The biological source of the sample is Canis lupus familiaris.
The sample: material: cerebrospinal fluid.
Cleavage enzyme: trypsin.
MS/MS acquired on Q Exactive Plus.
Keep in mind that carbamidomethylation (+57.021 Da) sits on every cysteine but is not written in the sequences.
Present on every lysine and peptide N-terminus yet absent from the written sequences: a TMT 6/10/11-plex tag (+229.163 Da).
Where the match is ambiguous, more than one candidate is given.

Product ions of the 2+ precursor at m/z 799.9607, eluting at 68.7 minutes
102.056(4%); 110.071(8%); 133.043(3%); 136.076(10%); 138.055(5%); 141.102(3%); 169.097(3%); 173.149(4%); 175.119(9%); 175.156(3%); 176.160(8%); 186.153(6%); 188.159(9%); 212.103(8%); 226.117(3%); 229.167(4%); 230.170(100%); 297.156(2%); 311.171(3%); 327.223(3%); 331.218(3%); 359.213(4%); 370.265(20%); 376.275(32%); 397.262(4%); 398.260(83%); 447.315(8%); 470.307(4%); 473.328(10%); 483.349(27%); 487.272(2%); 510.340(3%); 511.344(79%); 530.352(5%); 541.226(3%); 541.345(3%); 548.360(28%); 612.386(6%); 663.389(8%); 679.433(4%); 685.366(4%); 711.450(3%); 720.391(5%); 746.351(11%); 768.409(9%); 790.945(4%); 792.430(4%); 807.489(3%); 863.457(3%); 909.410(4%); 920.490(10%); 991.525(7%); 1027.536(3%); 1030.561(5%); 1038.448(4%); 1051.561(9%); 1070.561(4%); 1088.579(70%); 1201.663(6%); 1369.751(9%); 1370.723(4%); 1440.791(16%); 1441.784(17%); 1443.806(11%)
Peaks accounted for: 376.275 is y1+ | 447.315 is y2+ | 548.360 is y3+ | 663.389 is y4+ | 792.430 is y5+ | 920.490 is y7+ | 991.525 is y8+ | 1088.579 is y9+ | 1201.663 is y10+ | 327.223 is b1+ | 398.260 is b2+ | 511.344 is b3+ | 679.433 is b5+ | 807.489 is b7+ | 1051.561 is b9+ | 530.352 is y3-H2O+ | 1070.561 is y9-H2O+ | 370.265 is a2+ | 483.349 is a3+ | 141.102 is internal PA-CO | 169.097 is internal PA | 226.117 is internal PAG | 297.156 is internal PAGA | 541.226 is internal PAGAED | 102.056 is Imm-E | 230.170 is cleaved tag
Proposed peptide: PALPAGAEDTAK, probability 0.99
Theoretical neutral mass: 1597.9081 Da
Precursor error: -0.8 ppm
Cleavages seen: 10 of 11
Source protein: Gelsolin (GSN, A0A8I3P0N3)
Protein positions: 367-378
Taxon: Canis lupus
Precursor neutral mass: 1597.907 Da